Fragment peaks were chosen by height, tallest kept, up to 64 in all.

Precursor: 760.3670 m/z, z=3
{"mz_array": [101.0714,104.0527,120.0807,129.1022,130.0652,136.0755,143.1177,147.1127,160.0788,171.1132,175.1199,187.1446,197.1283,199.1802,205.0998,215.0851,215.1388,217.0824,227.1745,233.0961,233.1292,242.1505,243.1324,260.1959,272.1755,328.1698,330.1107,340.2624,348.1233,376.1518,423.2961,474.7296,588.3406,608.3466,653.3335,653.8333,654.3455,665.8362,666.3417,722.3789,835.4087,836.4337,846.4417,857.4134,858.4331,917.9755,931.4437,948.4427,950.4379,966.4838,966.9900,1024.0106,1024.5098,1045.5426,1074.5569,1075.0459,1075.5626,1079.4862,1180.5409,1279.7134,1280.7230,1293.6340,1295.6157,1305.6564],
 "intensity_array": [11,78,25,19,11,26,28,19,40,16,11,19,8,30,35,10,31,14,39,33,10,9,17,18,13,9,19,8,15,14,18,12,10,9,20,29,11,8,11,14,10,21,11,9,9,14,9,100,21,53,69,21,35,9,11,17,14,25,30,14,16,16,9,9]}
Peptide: MTDPYDILGVERDADEAQLK
Probability correct: 99%
Modifications: none
Calculated mass: 2278.0787 Da
Mass error: +0.2 ppm
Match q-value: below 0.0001
Neutral mass: 2278.079 Da
Fragment matches: 101.0714 immonium Q, 104.0527 immonium M, 129.1022 y1-H2O, 136.0755 immonium Y, 147.1127 y1, 205.0998 a2, 215.0851 b2-H2O, 233.0961 b2, 260.1959 y2, 330.1107 b3-H2O, 348.1233 b3, 376.1518 int DPY, 588.3406 y5, 665.8362 y12++, 666.3417 y12++ iso1, 722.3789 y13++, 836.4337 y15++, 917.9755 y16++, 966.4838 y17++, 966.9900 y17++ iso1, 1024.0106 y18++, 1024.5098 y18++ iso1, 1045.5426 y9
Probably co-isolated: LILTMPETMSVER/2 at m/z 760.40, with 175.1199 y1, 227.1745 b2, 340.2624 b3, 948.4427 y8, 1079.4862 y9, 1180.5409 y10

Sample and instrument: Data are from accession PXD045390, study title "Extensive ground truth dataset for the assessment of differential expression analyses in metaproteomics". Peptides were generated by digestion with trypsin. Tandem mass spectra were obtained on Orbitrap Exploris 480 by means of HCD fragmentation.